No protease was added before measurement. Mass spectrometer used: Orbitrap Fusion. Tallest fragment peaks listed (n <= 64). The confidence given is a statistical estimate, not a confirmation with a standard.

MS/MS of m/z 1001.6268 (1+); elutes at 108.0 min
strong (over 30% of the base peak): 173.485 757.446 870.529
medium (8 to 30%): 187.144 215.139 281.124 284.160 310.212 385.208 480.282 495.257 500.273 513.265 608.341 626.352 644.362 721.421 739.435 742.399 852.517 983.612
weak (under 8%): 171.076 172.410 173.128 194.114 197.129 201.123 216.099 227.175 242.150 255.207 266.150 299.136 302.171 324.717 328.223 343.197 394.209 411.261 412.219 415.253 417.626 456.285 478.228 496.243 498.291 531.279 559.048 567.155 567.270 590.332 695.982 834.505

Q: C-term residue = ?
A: Leucine or isoleucine [L/I].

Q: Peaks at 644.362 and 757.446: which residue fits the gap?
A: The residue matching the gap of 113.084 is leucine or isoleucine (L/I), residue mass 113.084.

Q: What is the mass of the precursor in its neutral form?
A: 1000.620 Da = 1 × (m/z − 1.00728).

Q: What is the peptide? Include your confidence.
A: TLQSTLLLL
Estimated probability: 99%

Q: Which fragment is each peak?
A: b8+ at 870.529, b7+ at 757.446, b8-H2O+ at 852.517, b6-H2O+ at 626.352, b6+ at 644.362, a2+ at 187.144, b2+ at 215.139, internal STL-H2O at 284.160, precursor-H2O+ at 983.612, b7-H2O+ at 739.435, b5-H2O+ at 513.265, internal TLL-H2O at 310.212, internal LQ at 242.150, b5+ at 531.279, b3+ at 343.197, internal STLL at 415.253, y2-H2O+ at 227.175, b4-H2O+ at 412.219, internal TLL at 328.223, internal STL at 302.171, internal QS at 216.099